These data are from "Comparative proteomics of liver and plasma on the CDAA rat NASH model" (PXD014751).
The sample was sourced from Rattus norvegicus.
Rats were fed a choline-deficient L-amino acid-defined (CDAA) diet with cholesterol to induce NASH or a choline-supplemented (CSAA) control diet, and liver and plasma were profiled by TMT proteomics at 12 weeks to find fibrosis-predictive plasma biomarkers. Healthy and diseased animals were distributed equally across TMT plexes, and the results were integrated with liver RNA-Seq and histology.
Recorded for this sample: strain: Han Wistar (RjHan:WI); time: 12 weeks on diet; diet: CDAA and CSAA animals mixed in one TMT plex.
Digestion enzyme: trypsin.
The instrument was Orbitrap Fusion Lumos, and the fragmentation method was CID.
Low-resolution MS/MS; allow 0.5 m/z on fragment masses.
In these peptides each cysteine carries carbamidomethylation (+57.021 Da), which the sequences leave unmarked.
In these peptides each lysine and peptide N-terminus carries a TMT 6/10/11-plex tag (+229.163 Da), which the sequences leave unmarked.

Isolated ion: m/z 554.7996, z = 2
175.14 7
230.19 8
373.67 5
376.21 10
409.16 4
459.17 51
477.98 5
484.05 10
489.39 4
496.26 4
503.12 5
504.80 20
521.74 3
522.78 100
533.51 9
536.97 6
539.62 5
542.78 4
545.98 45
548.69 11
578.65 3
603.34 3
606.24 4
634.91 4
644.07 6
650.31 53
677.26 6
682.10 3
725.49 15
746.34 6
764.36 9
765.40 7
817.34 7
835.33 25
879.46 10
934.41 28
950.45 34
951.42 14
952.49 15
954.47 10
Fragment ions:
  175.14 y_1
  503.12 y_5
  650.31 y_6
  459.17 b_2
  606.24 b_3
  677.26 b_4
  764.36 b_5
  835.33 b_6
  934.41 b_7
  746.34 b_5-H2O
  817.34 b_6-H2O
  545.98 parent-H2O++
Best candidate: NDFASAVR
Confidence: 99%
Other candidates: n/a
Modified residues: only the fixed ones
Calculated mass: 1107.5876 Da
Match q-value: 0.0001
Neutral mass: 1107.585 Da
Termini: one end was not made by the enzyme
Residues whose order the peaks leave open: N1-D2